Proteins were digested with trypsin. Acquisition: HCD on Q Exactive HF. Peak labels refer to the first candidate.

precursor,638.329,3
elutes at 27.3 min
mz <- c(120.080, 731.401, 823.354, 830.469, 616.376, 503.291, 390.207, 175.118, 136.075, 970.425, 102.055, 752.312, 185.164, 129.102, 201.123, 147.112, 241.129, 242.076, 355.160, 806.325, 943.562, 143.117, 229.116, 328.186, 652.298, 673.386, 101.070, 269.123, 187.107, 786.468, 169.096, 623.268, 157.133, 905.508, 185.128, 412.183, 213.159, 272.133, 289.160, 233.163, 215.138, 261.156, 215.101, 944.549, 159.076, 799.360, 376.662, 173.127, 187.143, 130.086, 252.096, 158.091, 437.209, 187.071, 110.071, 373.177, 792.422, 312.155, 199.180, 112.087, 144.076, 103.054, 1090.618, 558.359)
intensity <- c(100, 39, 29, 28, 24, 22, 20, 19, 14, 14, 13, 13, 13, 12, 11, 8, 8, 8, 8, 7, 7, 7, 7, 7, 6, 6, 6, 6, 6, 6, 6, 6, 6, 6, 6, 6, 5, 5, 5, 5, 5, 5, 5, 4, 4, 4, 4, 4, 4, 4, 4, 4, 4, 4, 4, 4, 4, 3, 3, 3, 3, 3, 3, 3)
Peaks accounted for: immonium E (102.055); immonium R-NH3 (112.087); immonium F (120.080); a1 (144.076); y1-NH3 (158.091); internal GE-CO (159.076); internal PA (169.096); y1 (175.118); internal LV-CO (185.164); internal GE (187.071); internal VD-CO (187.107); internal IT-CO (187.143); internal DL-CO (201.123); internal LV (213.159); internal VD (215.101); internal IT (215.138); internal DL (229.116); internal FL-CO (233.163); a2 (241.129); b2-NH3 (252.096); internal FL (261.156); b2 (269.123); y2-NH3 (272.133); y2 (289.160); internal LVD (328.186); internal PAGE (355.160); y3-NH3 (373.177); y3 (390.207); b4 (437.209); y4 (503.291); y5 (616.376); y6 (731.401); b7 (752.312); b8-NH3 (806.325); b8 (823.354); y7 (830.469); b9 (970.425); y9 (1090.618)
Suggested sequence: (cam)-NPPAGEEAFLVDLITNR
Reliability: 0.70
Observed mass: 1911.965 Da